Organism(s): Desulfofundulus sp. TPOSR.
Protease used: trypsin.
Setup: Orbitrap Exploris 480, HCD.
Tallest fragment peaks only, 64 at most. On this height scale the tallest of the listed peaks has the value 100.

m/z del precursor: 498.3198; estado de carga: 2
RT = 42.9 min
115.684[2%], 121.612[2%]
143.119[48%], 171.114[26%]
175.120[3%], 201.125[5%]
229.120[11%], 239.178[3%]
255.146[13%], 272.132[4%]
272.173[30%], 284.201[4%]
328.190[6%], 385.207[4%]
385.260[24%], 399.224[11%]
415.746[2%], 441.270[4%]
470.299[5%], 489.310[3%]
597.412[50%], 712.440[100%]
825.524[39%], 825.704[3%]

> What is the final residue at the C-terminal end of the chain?
R (arginine).

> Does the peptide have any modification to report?
No.

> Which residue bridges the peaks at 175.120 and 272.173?
Difference 97.053, in line with proline (P) (residue mass 97.053).

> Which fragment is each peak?
a2: 143.119
b2: 171.114
y1: 175.120
internal LD-CO: 201.125
internal LD: 229.120
y2-NH3: 255.146
y2: 272.173
b3: 284.201
internal LDV: 328.190
y3: 385.260
b4: 399.224
internal LLDV: 441.270
p-H2O^2: 489.310
y5: 597.412
y6: 712.440
y7: 825.524

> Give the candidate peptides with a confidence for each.
GLLDVLIPR [99%]